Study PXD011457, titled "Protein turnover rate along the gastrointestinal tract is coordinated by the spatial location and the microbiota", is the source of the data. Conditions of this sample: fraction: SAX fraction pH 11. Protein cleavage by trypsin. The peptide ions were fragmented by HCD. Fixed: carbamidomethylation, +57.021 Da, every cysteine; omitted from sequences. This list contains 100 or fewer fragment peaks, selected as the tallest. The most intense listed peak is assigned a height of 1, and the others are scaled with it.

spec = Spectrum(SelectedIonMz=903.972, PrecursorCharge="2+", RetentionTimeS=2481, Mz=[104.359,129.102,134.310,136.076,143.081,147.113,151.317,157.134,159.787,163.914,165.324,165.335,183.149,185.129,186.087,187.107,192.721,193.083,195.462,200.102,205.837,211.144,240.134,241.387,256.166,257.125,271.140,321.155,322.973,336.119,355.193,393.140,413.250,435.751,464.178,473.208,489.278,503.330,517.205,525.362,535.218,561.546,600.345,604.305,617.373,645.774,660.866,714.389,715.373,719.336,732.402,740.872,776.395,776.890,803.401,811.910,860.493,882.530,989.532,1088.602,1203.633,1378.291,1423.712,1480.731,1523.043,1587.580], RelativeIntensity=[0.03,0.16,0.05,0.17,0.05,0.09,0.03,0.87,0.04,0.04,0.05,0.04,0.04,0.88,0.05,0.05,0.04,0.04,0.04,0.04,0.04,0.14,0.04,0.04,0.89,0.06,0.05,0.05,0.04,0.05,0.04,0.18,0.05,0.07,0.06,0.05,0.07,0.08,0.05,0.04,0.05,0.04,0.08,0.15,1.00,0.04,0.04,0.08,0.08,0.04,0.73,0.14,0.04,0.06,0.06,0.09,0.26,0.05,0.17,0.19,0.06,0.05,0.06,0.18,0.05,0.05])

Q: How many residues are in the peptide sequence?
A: 17 amino acid residues.

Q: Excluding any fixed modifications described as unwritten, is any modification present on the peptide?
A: Yes, the following: deamidation on N12.

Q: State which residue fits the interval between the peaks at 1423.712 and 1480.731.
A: They sit 57.019 apart, and that matches glycine (G) (residue mass 57.021).

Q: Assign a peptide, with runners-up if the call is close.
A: ALAAGGYDVEKN[Deamidated]NSRIK
Estimated confidence: 98%
Other candidates: none in contention

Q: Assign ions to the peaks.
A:
mz,ion
129.102,y1-H2O
136.076,immonium Y
143.081,AA internal
147.113,y1
157.134,a2
185.129,b2
186.087,AGG internal
200.102,AAG internal
256.166,b3
257.125,AAGG internal
336.119,GYD internal
393.140,GGYD internal
473.208,N[Deamidated]NSR internal
503.330,y4
600.345,y5-NH3
604.305,b7
617.373,y5
714.389,y6-H2O
715.373,y6-NH3
719.336,b8
732.402,y6
740.872,y13++
776.395,y14++
776.890,y14++ isotope
803.401,y15-NH3++
811.910,y15++
860.493,y7
989.532,y8
1088.602,y9
1203.633,y10
1423.712,y12
1480.731,y13

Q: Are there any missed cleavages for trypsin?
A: No cut occurred after K11 and R15, so the count is 2.

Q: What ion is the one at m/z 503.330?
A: Ion y4 is the peak at m/z 503.330: the last 4 residues (SRIK), charge 1+.